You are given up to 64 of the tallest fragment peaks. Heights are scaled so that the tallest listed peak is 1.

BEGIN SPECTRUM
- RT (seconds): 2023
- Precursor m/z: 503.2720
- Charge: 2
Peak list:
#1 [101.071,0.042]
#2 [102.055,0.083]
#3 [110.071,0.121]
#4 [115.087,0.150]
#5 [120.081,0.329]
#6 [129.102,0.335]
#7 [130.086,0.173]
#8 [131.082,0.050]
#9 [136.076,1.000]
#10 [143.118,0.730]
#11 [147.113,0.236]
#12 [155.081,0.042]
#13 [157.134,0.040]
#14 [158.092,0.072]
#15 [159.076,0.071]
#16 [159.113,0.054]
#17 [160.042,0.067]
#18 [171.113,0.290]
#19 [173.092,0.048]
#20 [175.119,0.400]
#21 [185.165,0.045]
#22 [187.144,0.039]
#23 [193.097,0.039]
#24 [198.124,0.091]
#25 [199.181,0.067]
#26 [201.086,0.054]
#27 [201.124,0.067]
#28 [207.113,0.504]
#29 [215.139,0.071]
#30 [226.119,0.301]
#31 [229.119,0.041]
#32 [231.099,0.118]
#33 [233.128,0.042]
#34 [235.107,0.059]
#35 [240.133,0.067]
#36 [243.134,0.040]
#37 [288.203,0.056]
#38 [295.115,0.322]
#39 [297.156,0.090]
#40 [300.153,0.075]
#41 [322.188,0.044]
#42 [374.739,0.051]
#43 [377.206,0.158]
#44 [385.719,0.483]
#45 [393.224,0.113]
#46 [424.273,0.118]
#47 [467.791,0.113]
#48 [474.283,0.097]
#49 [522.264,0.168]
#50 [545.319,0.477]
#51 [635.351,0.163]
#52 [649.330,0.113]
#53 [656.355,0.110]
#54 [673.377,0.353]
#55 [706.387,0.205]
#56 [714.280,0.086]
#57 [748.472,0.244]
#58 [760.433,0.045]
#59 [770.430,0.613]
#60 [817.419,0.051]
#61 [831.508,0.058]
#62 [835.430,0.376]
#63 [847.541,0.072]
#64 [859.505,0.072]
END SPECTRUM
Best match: AVEAIEAFR
Estimated confidence: almost certain
Elemental formula: C45H72N12O14 | Calculated monoisotopic mass: 1004.5291 Da | Mass error: +0.3 ppm | Cleavages seen: 7 of 8 | Neutral mass: 1004.529 Da | Order not shown by the fragments: A1-V2
Peak identities: 175.119 y1 | 322.188 y2 | 393.224 y3 | 522.264 y4 | 635.351 y5 | 706.387 y6 | 835.430 y7 | 171.113 b2 | 300.153 b3 | 158.092 y1-17 | 817.419 y7-18 | 143.118 a2 | 102.055 immonium E | 120.081 immonium F
Likely interfering peptide: AYPQAWIR, 2+, precursor 502.77. Ions: 235.107 b2 | 288.203 y2 | 474.283 y3 | 545.319 y4 | 673.377 y5 | 770.430 y6

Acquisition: Species of origin: Nicotiana benthamiana. Sample details: material: leaf GFP affinity capture eluate; extract: GFP-Trap pull-down, in-gel trypsin digest. The peptides come from proteins digested with trypsin. Measurements were performed with Q Exactive as the instrument.